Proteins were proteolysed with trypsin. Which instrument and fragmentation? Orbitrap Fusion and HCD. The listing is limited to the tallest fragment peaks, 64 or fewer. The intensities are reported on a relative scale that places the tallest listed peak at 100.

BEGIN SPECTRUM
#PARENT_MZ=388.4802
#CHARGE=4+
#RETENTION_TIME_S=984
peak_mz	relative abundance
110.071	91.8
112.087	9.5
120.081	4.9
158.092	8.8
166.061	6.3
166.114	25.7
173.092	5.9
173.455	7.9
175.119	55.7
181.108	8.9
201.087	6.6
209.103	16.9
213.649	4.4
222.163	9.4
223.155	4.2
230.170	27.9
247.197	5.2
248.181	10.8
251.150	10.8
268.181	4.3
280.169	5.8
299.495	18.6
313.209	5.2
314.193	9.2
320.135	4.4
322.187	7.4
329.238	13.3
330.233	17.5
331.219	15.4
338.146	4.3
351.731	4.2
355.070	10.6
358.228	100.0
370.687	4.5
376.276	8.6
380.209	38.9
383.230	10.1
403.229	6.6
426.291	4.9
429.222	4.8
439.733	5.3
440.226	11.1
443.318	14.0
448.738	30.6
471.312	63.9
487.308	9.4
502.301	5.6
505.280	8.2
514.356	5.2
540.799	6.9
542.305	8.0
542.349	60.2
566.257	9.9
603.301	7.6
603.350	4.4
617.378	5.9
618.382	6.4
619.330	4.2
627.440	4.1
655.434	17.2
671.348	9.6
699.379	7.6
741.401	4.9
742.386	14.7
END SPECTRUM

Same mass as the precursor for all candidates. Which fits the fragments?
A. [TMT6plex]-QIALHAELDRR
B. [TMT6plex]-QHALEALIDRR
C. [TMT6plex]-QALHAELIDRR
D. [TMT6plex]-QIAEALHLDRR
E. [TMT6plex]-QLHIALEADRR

The answer is [TMT6plex]-QIALHAELDRR, option A. Matched b and y ion counts: 13 for A, 5 for B, 7 for C, 9 for D and 7 for E.

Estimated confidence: confident
Assigned peaks:
ion	m/z
b(1)	358.228
imm(H)	110.071
b(2)	471.312
b(3)	542.349
y(1)	175.119
y(6)++	380.209
y(7)++	448.738
tag ion	230.170
y(2)++	166.114
y(7)+++	299.495
a(1)	330.233
b(4)	655.434
HA internal	209.103
y(2)	331.219
y(6)-NH3	742.386
a(2)	443.318
y(7)-NH3++	440.226
LH internal	251.150
y(5)-NH3	671.348
imm(R-NH3)	112.087
y(2)-NH3	314.193
HA-CO internal	181.108
y(1)-NH3	158.092
y(8)++	505.280
y(4)-NH3	542.305
ALH internal	322.187
y(9)++	540.799
AE internal	201.087
AE-CO internal	173.092
y(4)++	280.169
y(7)-H2O++	439.733
a(3)	514.356
y(2)-H2O	313.209
y(6)-H2O	741.401
y(3)-NH3	429.222
HAE-H2O internal	320.135
HAE internal	338.146
LH-CO internal	223.155
a(4)	627.440